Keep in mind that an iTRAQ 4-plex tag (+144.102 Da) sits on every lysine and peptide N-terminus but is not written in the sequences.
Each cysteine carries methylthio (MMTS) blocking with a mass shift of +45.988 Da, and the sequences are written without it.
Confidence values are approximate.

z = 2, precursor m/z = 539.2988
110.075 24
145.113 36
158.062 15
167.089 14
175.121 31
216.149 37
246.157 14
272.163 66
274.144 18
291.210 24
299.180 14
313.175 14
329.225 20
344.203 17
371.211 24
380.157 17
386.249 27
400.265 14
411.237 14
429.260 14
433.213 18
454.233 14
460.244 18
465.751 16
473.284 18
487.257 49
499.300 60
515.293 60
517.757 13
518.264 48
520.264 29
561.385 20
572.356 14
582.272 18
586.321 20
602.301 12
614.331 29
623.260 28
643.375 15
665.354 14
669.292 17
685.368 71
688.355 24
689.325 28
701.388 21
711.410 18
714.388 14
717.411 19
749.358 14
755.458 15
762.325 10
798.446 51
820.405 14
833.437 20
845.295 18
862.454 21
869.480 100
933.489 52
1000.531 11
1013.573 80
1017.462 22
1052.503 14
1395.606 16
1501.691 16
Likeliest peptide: ALADAVM(+15.99)AR
Conf.: 90%
Mods: oxidation on M7; Formula: C42[13C]3H80N13[15N]O14S; Error: +5.6 ppm; Explained intensity: 21%; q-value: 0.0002; Source protein: Ribosomal silencing factor RsfS (rsfS, A0A2W1K2G7); Protein's organism: Acidithiobacillus ferrooxidans; Precursor neutral mass: 1076.583 Da; Order not fixed by the main ion series: V6-M7
What each peak is:
* 499.300 = y5-CH4SO
* 515.293 = b4
* 798.446 = y8-CH4SO
* 216.149 = b1
* 175.121 = y1
* 862.454 = y8
* 329.225 = b2
* 586.321 = b5
* 749.358 = y7
* 246.157 = y2
* 400.265 = b3

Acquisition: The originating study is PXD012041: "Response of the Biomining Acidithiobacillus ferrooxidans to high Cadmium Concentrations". The sample originates from Acidithiobacillus ferrooxidans ATCC 53993. Sample conditions: strain: ATCC 53993; material: cells; itraq mix: control (114), adapted to 100 mM CdSO4 (115), 60 min shock in 75 mM CdSO4 (116). The digesting enzyme was trypsin. Acquisition instrument: TripleTOF 5600.